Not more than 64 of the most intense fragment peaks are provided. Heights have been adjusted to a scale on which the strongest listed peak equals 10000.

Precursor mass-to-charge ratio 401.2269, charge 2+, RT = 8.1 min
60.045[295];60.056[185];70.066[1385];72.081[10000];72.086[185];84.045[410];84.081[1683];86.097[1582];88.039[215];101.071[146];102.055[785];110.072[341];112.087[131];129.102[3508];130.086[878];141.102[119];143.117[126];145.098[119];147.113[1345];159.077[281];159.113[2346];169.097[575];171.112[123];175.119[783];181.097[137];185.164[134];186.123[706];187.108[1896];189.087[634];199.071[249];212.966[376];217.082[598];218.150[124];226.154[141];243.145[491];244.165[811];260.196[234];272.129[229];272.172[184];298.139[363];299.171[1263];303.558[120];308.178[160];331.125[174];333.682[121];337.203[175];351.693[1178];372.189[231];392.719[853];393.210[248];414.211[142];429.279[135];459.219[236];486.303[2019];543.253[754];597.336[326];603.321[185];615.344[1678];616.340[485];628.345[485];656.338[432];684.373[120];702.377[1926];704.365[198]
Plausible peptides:
* VSEGGKPK (prob. 99%)
Modified residues: none; Calculated monoisotopic mass: 800.4392 Da; Precursor error: +0.0 ppm; Intensity explained: 79%; Backbone bonds with an ion: 6 of 7; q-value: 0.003; Termini: one end was not made by the enzyme; Order not fixed by the main ion series: G5-K6
Labelled peaks:
60.045[295] imm(S);60.056[185] unknown;70.066[1385] imm(P);72.081[10000] imm(V);72.086[185] unknown;84.045[410] imm(E-H2O);84.081[1683] imm(K-NH3);86.097[1582] unknown;88.039[215] unknown;101.071[146] unknown;102.055[785] imm(E);110.072[341] unknown;112.087[131] unknown;129.102[3508] y1-H2O;130.086[878] y1-NH3;141.102[119] unknown;143.117[126] unknown;145.098[119] unknown;147.113[1345] y1;159.077[281] unknown;159.113[2346] a2;169.097[575] b2-H2O;171.112[123] unknown;175.119[783] unknown;181.097[137] unknown;185.164[134] unknown;186.123[706] int. GK;187.108[1896] b2;189.087[634] int. SE-CO;199.071[249] int. SE-H2O;212.966[376] unknown;217.082[598] int. SE;218.150[124] unknown;226.154[141] y2-H2O;243.145[491] int. GGK;244.165[811] y2;260.196[234] unknown;272.129[229] unknown;272.172[184] unknown;298.139[363] b3-H2O;299.171[1263] y6-H2O++;303.558[120] unknown;308.178[160] y6++;331.125[174] int. SEGG;333.682[121] unknown;337.203[175] unknown;351.693[1178] y7++;372.189[231] int. EGGK;392.719[853] unknown;393.210[248] unknown;414.211[142] unknown;429.279[135] y4;459.219[236] unknown;486.303[2019] y5;543.253[754] unknown;597.336[326] y6-H2O;603.321[185] unknown;615.344[1678] y6;616.340[485] unknown;628.345[485] unknown;656.338[432] unknown;684.373[120] y7-H2O;702.377[1926] y7;704.365[198] unknown

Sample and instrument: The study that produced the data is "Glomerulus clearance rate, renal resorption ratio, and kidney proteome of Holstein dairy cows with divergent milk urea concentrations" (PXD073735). Organism(s): Bos taurus. Conditions of this sample: strain: German Holstein; material: kidney cortex and medulla; medium: total mixed ration, 15% crude protein. Proteolytic enzyme: trypsin. These spectra were measured on Q Exactive HF.